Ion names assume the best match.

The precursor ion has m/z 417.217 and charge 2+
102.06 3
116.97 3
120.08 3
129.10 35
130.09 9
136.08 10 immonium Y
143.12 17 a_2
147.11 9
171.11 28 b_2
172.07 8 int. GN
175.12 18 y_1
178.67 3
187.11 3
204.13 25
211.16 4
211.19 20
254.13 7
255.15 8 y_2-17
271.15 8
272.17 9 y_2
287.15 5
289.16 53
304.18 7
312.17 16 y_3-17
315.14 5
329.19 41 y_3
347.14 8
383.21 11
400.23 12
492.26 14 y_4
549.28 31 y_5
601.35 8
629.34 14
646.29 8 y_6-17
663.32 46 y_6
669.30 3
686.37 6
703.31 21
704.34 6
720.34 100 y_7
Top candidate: LGNGYGPR (99%)
Elemental formula: C36H56N12O11
Theoretical neutral mass: 832.4192 Da
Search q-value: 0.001
Protein match: Fructose-1,6-bisphosphatase class 2 (glpX, Q03224)
Residues: 72-79

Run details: Material from Bacillus subtilis subsp. subtilis str. 168 was analysed. Sample details: strain: 168. Enzyme used for proteolysis: trypsin. Spectrometer: Q Exactive.